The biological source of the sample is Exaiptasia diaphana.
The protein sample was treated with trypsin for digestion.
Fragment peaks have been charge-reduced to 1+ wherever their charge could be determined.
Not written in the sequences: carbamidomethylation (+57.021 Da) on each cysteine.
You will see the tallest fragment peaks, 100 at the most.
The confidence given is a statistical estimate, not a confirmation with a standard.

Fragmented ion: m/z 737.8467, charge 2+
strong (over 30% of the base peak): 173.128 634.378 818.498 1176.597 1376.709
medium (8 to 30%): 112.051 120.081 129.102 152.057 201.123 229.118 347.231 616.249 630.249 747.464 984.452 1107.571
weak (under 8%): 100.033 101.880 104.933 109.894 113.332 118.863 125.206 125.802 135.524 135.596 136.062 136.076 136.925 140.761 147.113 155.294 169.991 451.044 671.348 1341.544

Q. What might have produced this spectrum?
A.
1. SIS[Phospho]CEALSSLSLK 0.98

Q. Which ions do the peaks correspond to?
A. y1-H2O 129.102 | y1 147.113 | a2 173.128 | b2 201.123 | y3 347.231 | b6-H3PO4 630.249 | y6 634.378 | y7 747.464 | y8 818.498 | y10 1107.571 | y11-H3PO4 1176.597

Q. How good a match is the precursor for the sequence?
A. Since the calculated m/z is 737.8466, the error works out to +0.2 ppm.

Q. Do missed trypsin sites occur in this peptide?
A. Zero missed sites.

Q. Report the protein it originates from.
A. PH domain-containing protein (A0A913Y9E2), residues 136 to 148.

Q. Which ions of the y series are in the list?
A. y1, y3, y6, y7, y8 and y10.